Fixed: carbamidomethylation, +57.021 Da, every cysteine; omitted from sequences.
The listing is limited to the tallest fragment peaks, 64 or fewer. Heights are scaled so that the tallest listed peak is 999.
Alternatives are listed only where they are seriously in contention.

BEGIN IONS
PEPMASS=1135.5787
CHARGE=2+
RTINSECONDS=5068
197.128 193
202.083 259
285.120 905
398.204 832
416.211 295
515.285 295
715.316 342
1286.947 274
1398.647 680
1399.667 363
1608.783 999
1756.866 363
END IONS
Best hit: NSTIVFPLPVDMLQGIMGSNH 90%
Modified residues: none | Calculated monoisotopic mass: 2269.1235 Da | Mass error: +8.5 ppm | Explained intensity: 83% | Protein's organism: Mus musculus | Residues whose order the peaks leave open: N1-S2, T3-I4, P7-L8, P9-Q14, G15-H21
Peak labels: 715.316 = y_7, 1398.647 = y_13, 1608.783 = y_15, 202.083 = b_2, 416.211 = b_4, 515.285 = b_5, 285.120 = b_3-H2O, 398.204 = b_4-H2O, 197.128 = int(PV)

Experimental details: The biological source of the sample is Mus musculus. The study asks how glucose availability shapes the cargo of extracellular vesicles released by gastric cancer cells. GAN-KP mouse gastric cancer cells were cultured in normal glucose, high glucose or long-term high glucose (a model of chronic diabetes), and EVs from the conditioned media were profiled by proteomics and transcriptomics. The sample: strain: GAN-KP gastric cancer cells; material: extracellular vesicles from conditioned medium. The protein sample was treated with trypsin for digestion. MS instrument: Q Exactive.